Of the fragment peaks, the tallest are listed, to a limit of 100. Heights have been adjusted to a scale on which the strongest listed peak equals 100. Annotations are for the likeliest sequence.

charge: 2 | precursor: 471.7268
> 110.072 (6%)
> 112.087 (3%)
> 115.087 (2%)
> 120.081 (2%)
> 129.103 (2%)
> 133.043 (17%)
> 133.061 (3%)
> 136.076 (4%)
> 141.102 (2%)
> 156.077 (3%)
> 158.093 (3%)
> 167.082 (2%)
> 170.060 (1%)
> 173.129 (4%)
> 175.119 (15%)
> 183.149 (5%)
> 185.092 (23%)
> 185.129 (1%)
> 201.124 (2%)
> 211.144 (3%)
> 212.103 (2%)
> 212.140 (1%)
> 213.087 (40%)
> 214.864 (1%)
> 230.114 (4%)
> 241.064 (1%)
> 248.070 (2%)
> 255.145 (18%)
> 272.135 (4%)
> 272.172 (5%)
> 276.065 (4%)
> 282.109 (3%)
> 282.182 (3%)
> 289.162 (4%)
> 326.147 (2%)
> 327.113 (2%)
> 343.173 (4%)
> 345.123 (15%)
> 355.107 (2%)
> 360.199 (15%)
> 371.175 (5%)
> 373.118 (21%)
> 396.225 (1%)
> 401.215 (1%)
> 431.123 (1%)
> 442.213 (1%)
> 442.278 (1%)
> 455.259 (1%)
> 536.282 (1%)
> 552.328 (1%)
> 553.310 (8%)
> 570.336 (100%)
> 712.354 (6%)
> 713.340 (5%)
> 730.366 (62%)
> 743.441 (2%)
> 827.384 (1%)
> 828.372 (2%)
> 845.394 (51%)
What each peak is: 112.087: imm R-17, 133.043: imm C(cam), 158.093: y1-17, 175.119: y1, 183.149: PI-28 internal, 185.092: a2, 185.129: IA internal, 211.144: PI internal, 213.087: b2, 248.070: DC(cam)-28 internal, 272.135: y2-17, 276.065: DC(cam) internal, 282.182: PIA internal, 289.162: y2, 343.173: y3-17, 345.123: a3, 355.107: b3-18, 360.199: y3, 371.175: C(cam)PI internal, 373.118: b3, 396.225: PIAN internal, 442.213: C(cam)PIA internal, 553.310: y5-17, 570.336: y5, 713.340: y6-17, 730.366: y6, 827.384: y7-18, 828.372: y7-17, 845.394: y7
Proposed peptide: PDC(cam)PIANR
Match probability: 0.99
Modified residues: carbamidomethylation on C3
Intensity explained: 83%
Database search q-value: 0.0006
Stretches of unproven order: P4-I5

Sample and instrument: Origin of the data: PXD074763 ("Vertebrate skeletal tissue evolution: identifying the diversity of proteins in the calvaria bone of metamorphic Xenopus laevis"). The specimen is from Xenopus laevis. Protease: trypsin. The peptides were measured on Q Exactive HF-X. Peaks come from MaxQuant's processed lists, in which most multiply charged fragments are given as 1+.